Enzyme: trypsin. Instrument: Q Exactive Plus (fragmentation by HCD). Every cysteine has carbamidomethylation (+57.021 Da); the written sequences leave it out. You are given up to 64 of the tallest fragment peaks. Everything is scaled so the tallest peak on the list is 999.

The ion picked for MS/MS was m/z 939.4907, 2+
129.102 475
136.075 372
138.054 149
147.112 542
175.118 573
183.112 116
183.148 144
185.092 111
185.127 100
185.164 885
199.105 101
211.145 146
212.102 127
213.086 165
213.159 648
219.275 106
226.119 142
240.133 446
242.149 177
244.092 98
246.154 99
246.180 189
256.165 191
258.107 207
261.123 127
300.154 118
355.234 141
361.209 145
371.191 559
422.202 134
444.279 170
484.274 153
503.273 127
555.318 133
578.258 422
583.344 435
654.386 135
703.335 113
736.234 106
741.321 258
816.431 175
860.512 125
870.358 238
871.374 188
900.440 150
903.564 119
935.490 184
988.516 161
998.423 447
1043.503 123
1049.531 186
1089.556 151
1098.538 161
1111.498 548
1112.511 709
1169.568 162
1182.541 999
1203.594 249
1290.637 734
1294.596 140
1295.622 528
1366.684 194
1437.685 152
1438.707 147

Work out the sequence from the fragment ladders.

Precursor record: m/z 939.4907 | charge 2+ | neutral mass 1876.967 Da.

Take water plus a proton (19.018) as the start and read the y series from the C-terminus:
y1 147.112: +128.094 = K
y2 246.180: +99.068 = V
y3 361.209: +115.029 = D
y5 578.258: +217.049 = a gap, perhaps C(+57.02) + G
y6 741.321: +163.063 = Y
y7 870.358: +129.037 = E
y8 998.423: +128.065 = Q
y9 1111.498: +113.075 = L/I
y10 1182.541: +71.043 = A
y11 1295.622: +113.081 = L/I
y13 1437.685: +142.063 = possibly A + A
What is left from the last y ion to MH+: 440.29 = a gap of unknown composition

b series | from N-terminus | start H+ (1.007):
b2 213.159: +212.152 = a gap, perhaps L/I + V
b? 583.344: +370.185 = a gap of unknown composition

Joining the ladders at b 213.159 and y 1437.685: 228.14 = a gap of unknown composition

Sequence with mass gaps: [gap 212.152][gap 228.14][gap 142.063]LALQEY[gap 217.049]DVK. Each L may be isoleucine.

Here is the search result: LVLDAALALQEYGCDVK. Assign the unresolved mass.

212.152: LV, 212.152 by calculation
228.14: LD, 228.111 by calculation
142.063: AA, 142.074 by calculation
217.049: GC(cam), 217.052 by calculation
Peptide mass: 1876.960 Da (calculated).

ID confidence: 99%
Matched peaks: y1-H2O 129.102; imm(Y) 136.075; y1 147.112; int. AL 185.127; a2 185.164; b2 213.159; int. LQ 242.149; y2 246.180; int. AAL 256.165; int. QE 258.107; int. LDA 300.154; y3 361.209; int. LQE 371.191; y5 578.258; b6 583.344; y6 741.321; y7 870.358; y8 998.423; y9 1111.498; y9 isotope 1112.511; y10 1182.541; y11 1295.622; y13 1437.685